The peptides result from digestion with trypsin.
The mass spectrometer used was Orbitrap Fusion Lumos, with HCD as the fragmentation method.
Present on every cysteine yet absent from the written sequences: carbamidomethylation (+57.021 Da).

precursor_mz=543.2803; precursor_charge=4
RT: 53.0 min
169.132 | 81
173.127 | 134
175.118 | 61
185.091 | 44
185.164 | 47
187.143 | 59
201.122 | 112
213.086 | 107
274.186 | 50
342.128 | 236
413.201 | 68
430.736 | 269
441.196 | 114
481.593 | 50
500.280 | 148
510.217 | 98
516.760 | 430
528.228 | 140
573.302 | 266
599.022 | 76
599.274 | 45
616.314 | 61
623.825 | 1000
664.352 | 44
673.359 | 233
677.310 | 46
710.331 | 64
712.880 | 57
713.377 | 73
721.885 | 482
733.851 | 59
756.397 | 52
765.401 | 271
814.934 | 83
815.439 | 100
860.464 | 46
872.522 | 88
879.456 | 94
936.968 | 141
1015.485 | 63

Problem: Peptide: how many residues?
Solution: The peptide has 20 residues.

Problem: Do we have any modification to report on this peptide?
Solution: No reportable modification.

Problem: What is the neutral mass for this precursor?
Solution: The expression (m/z − 1.00728) × 4 evaluates to 2169.092 Da.

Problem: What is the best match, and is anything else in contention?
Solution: VTPDEVSPVTLGDNLTSNRR
Match confidence: 0.99

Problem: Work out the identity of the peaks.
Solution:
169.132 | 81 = ?
173.127 | 134 = a2
175.118 | 61 = y1
185.091 | 44 = int SP
185.164 | 47 = ?
187.143 | 59 = ?
201.122 | 112 = b2
213.086 | 107 = int PD
274.186 | 50 = ?
342.128 | 236 = int PDE
413.201 | 68 = b4
430.736 | 269 = y7++
441.196 | 114 = int PDEV
481.593 | 50 = y13+++
500.280 | 148 = ?
510.217 | 98 = ?
516.760 | 430 = y9++
528.228 | 140 = int PDEVS
573.302 | 266 = y10++
599.022 | 76 = ?
599.274 | 45 = ?
616.314 | 61 = y5-NH3
623.825 | 1000 = y11++
664.352 | 44 = y12-H2O++
673.359 | 233 = y12++
677.310 | 46 = ?
710.331 | 64 = b7-H2O
712.880 | 57 = y13-H2O++
713.377 | 73 = y13-NH3++
721.885 | 482 = y13++
733.851 | 59 = ?
756.397 | 52 = y14-H2O++
765.401 | 271 = y14++
814.934 | 83 = y15++
815.439 | 100 = y15++ 13C
860.464 | 46 = y7
872.522 | 88 = ?
879.456 | 94 = y16++
936.968 | 141 = y17++
1015.485 | 63 = y9-NH3

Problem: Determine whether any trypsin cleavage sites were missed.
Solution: 1 left uncut: after R19.